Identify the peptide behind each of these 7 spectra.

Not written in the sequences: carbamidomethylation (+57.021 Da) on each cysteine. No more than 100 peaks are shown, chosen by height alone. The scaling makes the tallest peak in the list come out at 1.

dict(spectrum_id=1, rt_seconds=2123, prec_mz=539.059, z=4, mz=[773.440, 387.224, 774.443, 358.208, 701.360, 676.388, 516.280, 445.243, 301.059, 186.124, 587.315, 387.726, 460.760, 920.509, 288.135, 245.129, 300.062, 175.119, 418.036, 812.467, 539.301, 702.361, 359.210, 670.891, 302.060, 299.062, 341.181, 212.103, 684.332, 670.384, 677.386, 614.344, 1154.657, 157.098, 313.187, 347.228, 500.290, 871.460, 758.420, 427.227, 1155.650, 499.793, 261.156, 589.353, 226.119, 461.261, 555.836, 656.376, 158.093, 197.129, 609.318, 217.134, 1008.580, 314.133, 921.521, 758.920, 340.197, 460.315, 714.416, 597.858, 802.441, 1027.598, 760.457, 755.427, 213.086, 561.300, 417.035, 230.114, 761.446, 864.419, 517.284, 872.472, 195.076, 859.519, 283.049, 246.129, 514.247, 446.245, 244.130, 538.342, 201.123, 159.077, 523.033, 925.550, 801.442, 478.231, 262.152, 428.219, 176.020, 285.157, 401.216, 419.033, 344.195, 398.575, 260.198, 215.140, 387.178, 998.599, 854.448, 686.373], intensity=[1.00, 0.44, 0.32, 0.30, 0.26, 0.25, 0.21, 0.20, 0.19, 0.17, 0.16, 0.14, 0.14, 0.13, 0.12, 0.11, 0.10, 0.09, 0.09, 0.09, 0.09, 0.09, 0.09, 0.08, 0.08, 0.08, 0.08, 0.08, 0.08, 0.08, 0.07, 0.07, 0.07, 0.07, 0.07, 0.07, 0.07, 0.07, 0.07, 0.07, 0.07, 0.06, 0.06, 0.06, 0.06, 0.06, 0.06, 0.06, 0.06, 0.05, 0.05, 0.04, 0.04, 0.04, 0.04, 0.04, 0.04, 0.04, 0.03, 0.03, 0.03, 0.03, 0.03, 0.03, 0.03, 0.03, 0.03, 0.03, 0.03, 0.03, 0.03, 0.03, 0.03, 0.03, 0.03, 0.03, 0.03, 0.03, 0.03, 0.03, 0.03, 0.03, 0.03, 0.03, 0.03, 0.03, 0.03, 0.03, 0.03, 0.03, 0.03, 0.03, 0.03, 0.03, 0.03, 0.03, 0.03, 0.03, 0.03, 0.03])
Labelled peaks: 261.156 y2; 358.208 y3; 445.243 y4; 516.280 y5; 587.315 y6; 701.360 y7; 871.460 y9; 186.124 b2; 555.836 b11^2+; 670.384 b14^2+; 244.130 y2-NH3; 340.197 y3-H2O; 341.181 y3-NH3; 427.227 y4-H2O; 428.219 y4-NH3; 285.157 y6-H2O^2+; 684.332 y7-NH3; 212.103 int. TAG-H2O; 230.114 int. TAG; 313.187 int. KPS; 344.195 int. PFV; 401.216 int. PFVG; 500.290 int. PFVGV; 656.376 int. PSKPFV; 359.210 y3 isotope; 446.245 y4 isotope; 517.284 y5 isotope; 670.891 b14^2+ isotope; 702.361 y7 isotope
Peptide matches:
- GKPSKPFVGVLTAGINAASPNK, 99%
Mods: none; Intensity explained: 32%; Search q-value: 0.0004; Residues the ladder does not order: G1-K2, P3-L11, T12-A13, N21-K22

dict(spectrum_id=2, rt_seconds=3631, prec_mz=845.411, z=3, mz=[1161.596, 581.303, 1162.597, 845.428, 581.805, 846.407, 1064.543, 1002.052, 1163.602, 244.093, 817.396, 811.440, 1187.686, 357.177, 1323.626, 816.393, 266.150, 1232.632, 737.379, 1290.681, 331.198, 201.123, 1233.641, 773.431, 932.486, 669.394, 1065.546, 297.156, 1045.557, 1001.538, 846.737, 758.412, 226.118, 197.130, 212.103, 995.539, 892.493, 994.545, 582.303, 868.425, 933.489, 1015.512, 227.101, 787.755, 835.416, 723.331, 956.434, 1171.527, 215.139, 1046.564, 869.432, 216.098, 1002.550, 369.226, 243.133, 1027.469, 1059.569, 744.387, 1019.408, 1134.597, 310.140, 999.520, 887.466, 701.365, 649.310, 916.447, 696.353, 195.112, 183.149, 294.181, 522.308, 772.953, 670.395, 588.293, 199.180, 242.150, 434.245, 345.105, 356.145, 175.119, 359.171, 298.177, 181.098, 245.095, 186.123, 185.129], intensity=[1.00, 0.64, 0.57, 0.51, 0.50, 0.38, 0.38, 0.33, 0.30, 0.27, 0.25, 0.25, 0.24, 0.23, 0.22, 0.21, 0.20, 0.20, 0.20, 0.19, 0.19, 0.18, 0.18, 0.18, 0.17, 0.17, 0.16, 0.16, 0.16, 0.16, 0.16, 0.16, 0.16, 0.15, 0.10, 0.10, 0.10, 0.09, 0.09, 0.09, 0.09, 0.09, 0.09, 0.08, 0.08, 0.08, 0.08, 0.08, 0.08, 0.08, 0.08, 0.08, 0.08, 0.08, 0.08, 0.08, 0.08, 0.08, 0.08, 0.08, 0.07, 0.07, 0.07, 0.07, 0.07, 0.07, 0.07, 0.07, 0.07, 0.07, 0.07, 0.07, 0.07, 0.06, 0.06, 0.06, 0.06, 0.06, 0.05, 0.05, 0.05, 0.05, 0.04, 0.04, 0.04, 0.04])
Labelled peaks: 737.379 y6; 868.425 y7; 1064.543 y9; 1161.596 y10; 581.303 y10^2+; 1232.632 y11; 758.412 y14^2+; 244.093 b2; 357.177 b3; 1019.408 b10; 201.123 y2-NH3; 216.098 a2; 266.150 int. APP; 294.181 int. PPV; 701.365 int. PPVMYL; 245.095 b2 isotope; 581.805 y10^2+ isotope; 582.303 y10^2+ 2nd isotope; 869.432 y7 isotope; 1065.546 y9 isotope; 1162.597 y10 isotope; 1163.602 y10 2nd isotope; 1233.641 y11 isotope
Peptide matches:
- NELSSVDGCGVAIAPPVMYLDQAK, 90%
Mods: only the fixed ones; Intensity explained: 44%; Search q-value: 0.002; Residues the ladder does not order: N1-E2, S4-G10, V11-I13, P16-V17, Y19-K24

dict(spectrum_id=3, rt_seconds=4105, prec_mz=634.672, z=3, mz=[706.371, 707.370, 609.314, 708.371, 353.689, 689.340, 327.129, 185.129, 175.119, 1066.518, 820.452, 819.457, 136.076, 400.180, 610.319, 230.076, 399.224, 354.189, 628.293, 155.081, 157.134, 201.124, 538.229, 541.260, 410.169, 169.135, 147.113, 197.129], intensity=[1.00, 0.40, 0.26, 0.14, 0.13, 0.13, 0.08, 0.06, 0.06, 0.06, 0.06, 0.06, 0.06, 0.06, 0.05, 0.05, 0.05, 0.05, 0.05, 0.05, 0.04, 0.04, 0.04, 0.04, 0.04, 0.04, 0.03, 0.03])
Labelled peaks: 175.119 y1; 609.314 y5; 706.371 y6; 353.689 y6^2+; 819.457 y7; 185.129 b2; 689.340 y6-NH3; 1066.518 b10-NH3; 157.134 a2; 155.081 int. PG; 230.076 int. ND; 327.129 int. PND; 538.229 int. PNPND; 541.260 int. PNDTL; 354.189 y6^2+ isotope; 610.319 y5 isotope; 707.370 y6 isotope; 708.371 y6 2nd isotope
Peptide matches:
- ALFPNPNDTLLPGMFVR, 90%
Mods: none; Intensity explained: 86%; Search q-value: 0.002; Residues the ladder does not order: A1-L2, F3-L10, G13-V16

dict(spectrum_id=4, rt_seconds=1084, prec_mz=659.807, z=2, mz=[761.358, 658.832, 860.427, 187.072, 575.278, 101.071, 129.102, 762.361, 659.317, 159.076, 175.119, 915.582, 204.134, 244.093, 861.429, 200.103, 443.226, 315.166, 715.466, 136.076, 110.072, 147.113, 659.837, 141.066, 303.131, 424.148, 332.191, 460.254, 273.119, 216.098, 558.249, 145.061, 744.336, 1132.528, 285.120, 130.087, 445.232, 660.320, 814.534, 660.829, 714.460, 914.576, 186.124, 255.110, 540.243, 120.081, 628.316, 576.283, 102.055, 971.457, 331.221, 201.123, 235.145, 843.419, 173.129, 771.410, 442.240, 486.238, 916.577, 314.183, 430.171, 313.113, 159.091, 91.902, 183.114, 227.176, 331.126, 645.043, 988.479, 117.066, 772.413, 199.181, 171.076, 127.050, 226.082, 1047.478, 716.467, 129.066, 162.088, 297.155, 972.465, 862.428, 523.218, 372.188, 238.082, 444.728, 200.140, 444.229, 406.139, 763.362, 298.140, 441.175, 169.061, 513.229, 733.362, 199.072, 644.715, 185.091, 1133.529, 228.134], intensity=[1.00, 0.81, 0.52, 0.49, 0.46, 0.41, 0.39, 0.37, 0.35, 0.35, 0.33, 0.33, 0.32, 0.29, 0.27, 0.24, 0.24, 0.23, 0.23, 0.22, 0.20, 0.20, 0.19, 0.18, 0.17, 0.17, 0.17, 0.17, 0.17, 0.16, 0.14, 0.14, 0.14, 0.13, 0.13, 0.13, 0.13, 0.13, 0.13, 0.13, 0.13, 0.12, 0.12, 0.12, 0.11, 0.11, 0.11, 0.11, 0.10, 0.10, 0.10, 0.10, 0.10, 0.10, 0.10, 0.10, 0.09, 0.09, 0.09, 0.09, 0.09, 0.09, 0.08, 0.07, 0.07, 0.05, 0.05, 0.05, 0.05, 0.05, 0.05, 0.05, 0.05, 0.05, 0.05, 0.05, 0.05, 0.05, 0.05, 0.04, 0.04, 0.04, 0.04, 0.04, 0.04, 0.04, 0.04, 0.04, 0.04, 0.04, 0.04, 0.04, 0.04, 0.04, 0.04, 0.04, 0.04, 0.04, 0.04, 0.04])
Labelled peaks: 147.113 y1; 204.134 y2; 332.191 y3; 460.254 y4; 575.278 y5; 761.358 y6; 860.427 y7; 988.479 y8; 1132.528 y10; 187.072 b2; 244.093 b3; 331.126 b4; 558.249 b6; 744.336 b7; 129.102 y1-H2O; 130.087 y1-NH3; 186.124 y2-H2O; 314.183 y3-H2O; 315.166 y3-NH3; 442.240 y4-H2O; 443.226 y4-NH3; 971.457 y8-NH3; 486.238 y8-NH3^2+; 169.061 b2-H2O; 226.082 b3-H2O; 313.113 b4-H2O; 441.175 b5-H2O; 540.243 b6-H2O; 159.076 a2; 216.098 a3; 303.131 a4; 117.066 int. GS-CO; 127.050 int. GS-H2O; 145.061 int. GS; 200.140 int. QV-CO; 228.134 int. QV; 255.110 int. GSQ-H2O; 273.119 int. GSQ; 372.188 int. GSQV; 430.171 int. WDQ; 101.071 immonium Q; 102.055 immonium E; 159.091 immonium W; 444.229 y4-NH3 isotope; 576.283 y5 isotope; 762.361 y6 isotope; 763.362 y6 2nd isotope; 861.429 y7 isotope; 862.428 y7 2nd isotope; 972.465 y8-NH3 isotope; 1133.529 y10 isotope
Peptide matches:
- GEGSQVWDQQGK, 99%
Mods: none; Intensity explained: 59%; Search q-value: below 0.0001; Residues the ladder does not order: G1-E2

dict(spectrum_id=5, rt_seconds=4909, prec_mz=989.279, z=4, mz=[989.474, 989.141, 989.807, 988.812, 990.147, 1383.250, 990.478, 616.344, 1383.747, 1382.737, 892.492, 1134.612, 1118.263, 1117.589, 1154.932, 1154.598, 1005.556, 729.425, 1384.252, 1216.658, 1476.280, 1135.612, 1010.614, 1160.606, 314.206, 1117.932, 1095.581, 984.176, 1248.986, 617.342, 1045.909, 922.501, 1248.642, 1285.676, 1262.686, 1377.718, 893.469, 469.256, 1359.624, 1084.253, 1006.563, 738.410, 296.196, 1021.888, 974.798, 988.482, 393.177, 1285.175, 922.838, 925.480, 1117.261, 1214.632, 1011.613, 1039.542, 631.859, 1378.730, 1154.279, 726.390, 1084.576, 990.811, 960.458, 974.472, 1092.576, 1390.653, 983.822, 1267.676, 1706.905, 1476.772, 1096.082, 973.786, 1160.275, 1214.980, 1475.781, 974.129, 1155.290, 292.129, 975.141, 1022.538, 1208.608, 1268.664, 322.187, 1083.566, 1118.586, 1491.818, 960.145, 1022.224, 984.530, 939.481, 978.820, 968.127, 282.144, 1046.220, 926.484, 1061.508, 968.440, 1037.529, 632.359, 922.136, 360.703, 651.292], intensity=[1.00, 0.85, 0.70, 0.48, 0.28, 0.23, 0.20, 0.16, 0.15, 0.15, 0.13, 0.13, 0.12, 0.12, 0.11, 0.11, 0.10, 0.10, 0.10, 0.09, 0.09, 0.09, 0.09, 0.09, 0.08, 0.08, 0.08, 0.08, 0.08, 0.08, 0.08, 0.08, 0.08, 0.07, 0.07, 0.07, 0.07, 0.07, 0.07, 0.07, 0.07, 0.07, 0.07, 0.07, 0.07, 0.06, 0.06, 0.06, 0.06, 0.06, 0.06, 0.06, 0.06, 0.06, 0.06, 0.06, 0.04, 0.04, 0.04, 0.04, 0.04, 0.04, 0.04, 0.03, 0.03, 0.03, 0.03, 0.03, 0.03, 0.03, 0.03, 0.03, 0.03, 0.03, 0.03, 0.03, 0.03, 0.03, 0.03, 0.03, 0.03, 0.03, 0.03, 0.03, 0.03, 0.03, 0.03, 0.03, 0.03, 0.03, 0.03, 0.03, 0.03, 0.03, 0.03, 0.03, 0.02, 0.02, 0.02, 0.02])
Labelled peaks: 616.344 y6; 729.425 y7; 892.492 y8; 1005.556 y9; 1134.612 y10; 1262.686 y11; 631.859 y11^2+; 1377.718 y12; 1706.905 y15; 1095.581 y20^2+; 1382.737 y25^2+; 1083.566 y30^3+; 1117.261 y31^3+; 314.206 b3; 983.822 b27^3+; 296.196 b3-H2O; 393.177 int. TYQ; 617.342 y6 isotope; 632.359 y11^2+ isotope; 1006.563 y9 isotope; 1096.082 y20^2+ isotope; 1117.589 y31^3+ isotope; 1117.932 y31^3+ 2nd isotope; 1118.263 y31^3+ 3rd isotope; 1135.612 y10 isotope; 1378.730 y12 isotope; 1383.250 y25^2+ isotope; 1383.747 y25^2+ 2nd isotope; 1384.252 y25^2+ 3rd isotope
Peptide matches:
- LVTYQTDALGQPVHQILVEAATDIDKELYLGAVVDR, 90%
Mods: none; Intensity explained: 28%; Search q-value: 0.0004; Residues the ladder does not order: L1-T3, Y4-Q5, D7-Q11, P12-I16, L17-A21, T22-I24, G31-R36

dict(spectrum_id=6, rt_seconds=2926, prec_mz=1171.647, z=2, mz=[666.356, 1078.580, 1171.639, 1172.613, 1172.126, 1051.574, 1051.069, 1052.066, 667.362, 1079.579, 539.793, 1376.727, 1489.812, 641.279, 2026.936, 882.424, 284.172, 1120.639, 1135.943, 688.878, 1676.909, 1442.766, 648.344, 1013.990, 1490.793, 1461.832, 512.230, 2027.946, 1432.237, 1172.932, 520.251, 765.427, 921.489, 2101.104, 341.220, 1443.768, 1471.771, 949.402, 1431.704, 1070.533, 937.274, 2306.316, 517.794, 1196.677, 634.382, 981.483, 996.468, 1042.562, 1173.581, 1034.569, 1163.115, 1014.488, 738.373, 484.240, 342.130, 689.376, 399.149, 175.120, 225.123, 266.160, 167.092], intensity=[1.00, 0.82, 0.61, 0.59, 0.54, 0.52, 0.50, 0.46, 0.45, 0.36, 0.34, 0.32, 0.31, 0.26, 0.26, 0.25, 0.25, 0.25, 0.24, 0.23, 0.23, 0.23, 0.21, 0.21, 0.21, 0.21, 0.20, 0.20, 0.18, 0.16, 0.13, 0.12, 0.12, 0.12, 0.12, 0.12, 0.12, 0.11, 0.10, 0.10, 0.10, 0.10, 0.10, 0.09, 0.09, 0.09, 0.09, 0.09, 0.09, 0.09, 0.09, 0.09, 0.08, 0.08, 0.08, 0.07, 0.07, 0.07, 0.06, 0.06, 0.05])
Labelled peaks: 284.172 y2; 666.356 y6; 765.427 y7; 1120.639 y10; 2101.104 y19; 1051.069 y19^2+; 882.424 b8; 1676.909 b15; 266.160 y2-H2O; 648.344 y6-H2O; 1042.562 y19-NH3^2+; 225.123 b2-NH3; 1163.115 parent-NH3^2+; 1171.639 parent^2+; 341.220 int. IQV; 342.130 int. PDE; 399.149 int. PDEG; 520.251 int. PGLDH; 641.279 int. PDEGIE; 667.362 y6 isotope; 1051.574 y19^2+ isotope
Peptide matches:
- LQPDEGIEIQVLNKVPGLDHK, 90%
Mods: none; Intensity explained: 41%; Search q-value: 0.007; Residues the ladder does not order: L1-Q2, P3-E8, I9-V11, L12-K14, P16-D19, H20-K21

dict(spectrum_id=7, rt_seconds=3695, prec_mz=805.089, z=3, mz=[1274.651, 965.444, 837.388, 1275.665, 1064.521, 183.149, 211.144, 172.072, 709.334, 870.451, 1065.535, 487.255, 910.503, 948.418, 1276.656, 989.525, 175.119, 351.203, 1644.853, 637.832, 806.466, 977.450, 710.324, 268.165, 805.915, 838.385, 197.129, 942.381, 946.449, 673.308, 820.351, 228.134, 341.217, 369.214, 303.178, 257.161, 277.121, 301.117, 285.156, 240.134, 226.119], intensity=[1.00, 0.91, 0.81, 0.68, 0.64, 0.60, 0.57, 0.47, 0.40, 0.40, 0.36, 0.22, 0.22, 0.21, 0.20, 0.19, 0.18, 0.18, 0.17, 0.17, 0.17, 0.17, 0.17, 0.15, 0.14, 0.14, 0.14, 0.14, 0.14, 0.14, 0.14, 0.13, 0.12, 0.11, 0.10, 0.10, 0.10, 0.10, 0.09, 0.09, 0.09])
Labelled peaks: 175.119 y1; 303.178 y3; 709.334 y6; 837.388 y7; 965.444 y8; 1064.521 y9; 1274.651 y11; 637.832 y11^2+; 172.072 b2; 285.156 b3; 948.418 y8-NH3; 257.161 a3; 183.149 int. IP-CO; 211.144 int. IP; 228.134 int. NI; 268.165 int. PGL; 277.121 int. FE; 341.217 int. LVQ; 369.214 int. PGLT; 487.255 int. PIFE; 838.385 y7 isotope; 1275.665 y11 isotope
Peptide matches:
- GNIPIFEPGLTPLVQQNYEAGR, 90%
Mods: none; Intensity explained: 70%; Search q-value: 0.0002; Residues the ladder does not order: G1-N2, P4-T11, P12-L13, N17-E19, A20-G21

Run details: The enzyme used for digestion was trypsin. Fragment spectra were generated by HCD and measured on Q Exactive HF.